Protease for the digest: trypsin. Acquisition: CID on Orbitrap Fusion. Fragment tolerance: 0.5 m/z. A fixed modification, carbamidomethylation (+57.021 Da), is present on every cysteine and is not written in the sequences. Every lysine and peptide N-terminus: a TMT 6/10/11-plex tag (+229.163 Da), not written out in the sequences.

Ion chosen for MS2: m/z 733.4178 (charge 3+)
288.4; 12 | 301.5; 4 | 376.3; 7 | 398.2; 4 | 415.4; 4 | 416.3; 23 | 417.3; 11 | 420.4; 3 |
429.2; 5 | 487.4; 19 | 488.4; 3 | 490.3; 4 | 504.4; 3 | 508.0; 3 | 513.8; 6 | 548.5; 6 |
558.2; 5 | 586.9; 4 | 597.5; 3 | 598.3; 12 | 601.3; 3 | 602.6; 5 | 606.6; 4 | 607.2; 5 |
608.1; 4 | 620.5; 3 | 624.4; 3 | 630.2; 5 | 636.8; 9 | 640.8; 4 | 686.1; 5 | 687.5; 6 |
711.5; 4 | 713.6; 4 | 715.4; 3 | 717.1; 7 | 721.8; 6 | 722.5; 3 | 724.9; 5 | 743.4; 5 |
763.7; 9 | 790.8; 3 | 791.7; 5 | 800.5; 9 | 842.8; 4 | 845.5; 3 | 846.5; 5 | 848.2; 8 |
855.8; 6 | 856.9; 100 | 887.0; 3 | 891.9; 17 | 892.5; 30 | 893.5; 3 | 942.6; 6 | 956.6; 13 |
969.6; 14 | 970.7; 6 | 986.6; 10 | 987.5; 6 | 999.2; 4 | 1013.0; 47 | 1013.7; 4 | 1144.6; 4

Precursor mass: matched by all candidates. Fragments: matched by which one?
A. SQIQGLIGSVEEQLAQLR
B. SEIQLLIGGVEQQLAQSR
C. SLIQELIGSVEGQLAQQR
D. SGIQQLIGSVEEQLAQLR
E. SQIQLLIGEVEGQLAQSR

Chosen: A (SQIQGLIGSVEEQLAQLR). The number of matched b and y ions is 11 for A, 5 for B, 4 for C, 9 for D and 4 for E.

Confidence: 0.99
Matched peaks: 288.4 = y2, 416.3 = y3, 487.4 = y4, 488.4 = y4 M+1, 586.9 = y10++, 711.5 = y6-NH3, 743.4 = b5, 856.9 = b14++, 891.9 = b15++, 969.6 = b7, 970.7 = b7 M+1, 986.6 = y8, 987.5 = y8 M+1, 1013.0 = b17++